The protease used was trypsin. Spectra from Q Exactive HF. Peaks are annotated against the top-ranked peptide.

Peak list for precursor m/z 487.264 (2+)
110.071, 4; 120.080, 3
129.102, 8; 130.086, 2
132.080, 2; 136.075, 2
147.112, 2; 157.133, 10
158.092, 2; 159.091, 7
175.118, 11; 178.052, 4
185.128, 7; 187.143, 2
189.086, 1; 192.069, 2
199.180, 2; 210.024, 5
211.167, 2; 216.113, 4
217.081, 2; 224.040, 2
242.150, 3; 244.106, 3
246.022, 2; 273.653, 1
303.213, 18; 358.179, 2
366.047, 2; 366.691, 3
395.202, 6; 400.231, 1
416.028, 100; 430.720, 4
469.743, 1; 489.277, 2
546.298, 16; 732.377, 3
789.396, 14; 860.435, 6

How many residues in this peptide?
The peptide has 9 residues.

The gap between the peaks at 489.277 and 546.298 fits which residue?
A difference of 57.021 is observed; it matches glycine (G), residue mass 57.021.

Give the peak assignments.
{"y1": 175.118, "y2": 303.213, "y4": 489.277, "y5": 546.298, "y5++": 273.653, "y6": 732.377, "y6++": 366.691, "y7": 789.396, "y7++": 395.202, "y8": 860.435, "y8++": 430.720, "b2": 185.128, "b3": 242.150, "y1-NH3": 158.092, "y3-H2O": 400.231, "y6-NH3++": 358.179, "a2": 157.133, "internal GW-CO": 216.113, "internal GW": 244.106, "Imm-W": 159.091}

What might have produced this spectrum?
LAGWGADKR (secure, 99%)

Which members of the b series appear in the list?
b2 and b3.

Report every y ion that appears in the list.
y1, y2, y4, y5, y6, y7 and y8.

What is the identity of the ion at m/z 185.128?
m/z: 185.128 | Ion: b2 | Description: the first 2 residues (LA), charge 1+

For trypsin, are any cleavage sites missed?
1, C-terminal to K8.